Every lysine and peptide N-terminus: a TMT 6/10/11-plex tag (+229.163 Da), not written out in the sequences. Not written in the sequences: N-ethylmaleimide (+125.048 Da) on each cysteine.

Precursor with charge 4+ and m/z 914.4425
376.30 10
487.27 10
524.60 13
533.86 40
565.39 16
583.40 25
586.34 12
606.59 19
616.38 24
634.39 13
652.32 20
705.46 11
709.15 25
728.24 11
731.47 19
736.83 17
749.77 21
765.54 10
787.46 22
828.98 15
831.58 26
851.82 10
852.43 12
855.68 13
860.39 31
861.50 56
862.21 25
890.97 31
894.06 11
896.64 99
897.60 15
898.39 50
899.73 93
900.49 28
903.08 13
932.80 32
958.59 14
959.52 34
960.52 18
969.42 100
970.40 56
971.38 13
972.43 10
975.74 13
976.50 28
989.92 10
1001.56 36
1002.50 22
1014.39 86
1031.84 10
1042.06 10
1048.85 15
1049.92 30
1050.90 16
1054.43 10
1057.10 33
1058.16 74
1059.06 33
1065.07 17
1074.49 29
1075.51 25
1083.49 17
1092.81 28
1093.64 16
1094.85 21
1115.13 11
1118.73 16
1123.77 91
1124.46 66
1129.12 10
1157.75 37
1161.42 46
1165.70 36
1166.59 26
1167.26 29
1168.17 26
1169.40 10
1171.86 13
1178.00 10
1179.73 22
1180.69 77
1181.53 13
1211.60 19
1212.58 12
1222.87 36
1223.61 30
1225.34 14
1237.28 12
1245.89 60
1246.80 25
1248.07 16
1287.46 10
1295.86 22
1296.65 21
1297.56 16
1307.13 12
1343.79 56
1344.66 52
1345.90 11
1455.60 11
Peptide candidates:
1) SFTSMDAPVMIMNGKDEMHDVEDELAQR (confident)
Mods: only the fixed ones | Molecular formula: C148[13C]8H250N38[15N]2O52S4 | Monoisotopic mass: 3653.7240 Da | Organism: Mus musculus | Order not fixed by the main ion series: S1-T3, M5-D6, P8-V9, M10-I11, N13-D16, E17-M18, L25-R28
Peak identities: {"487.27": "y4", "565.39": "b3", "616.38": "y5", "634.39": "b4-H2O", "652.32": "b4", "731.47": "y6", "860.39": "y7", "898.39": "b6", "899.73": "b20+++", "932.80": "b21+++", "959.52": "y8", "960.52": "y8 isotope", "969.42": "b7", "970.40": "b7 isotope", "1057.10": "b24+++", "1058.16": "y16++", "1074.49": "y9", "1075.51": "y9 isotope", "1092.81": "b16++", "1123.77": "y17++", "1165.70": "b9", "1166.59": "b9 isotope", "1211.60": "y10", "1212.58": "y10 isotope", "1222.87": "b18++", "1245.89": "y19++", "1343.79": "y21++"}

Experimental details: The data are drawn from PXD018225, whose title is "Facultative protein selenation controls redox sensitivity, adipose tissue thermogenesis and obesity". The sample material stems from Mus musculus. Protein cleavage by trypsin. Spectra were recorded on LTQ Orbitrap Velos using CID fragmentation. The fragment scans are low resolution (about ±0.5 m/z).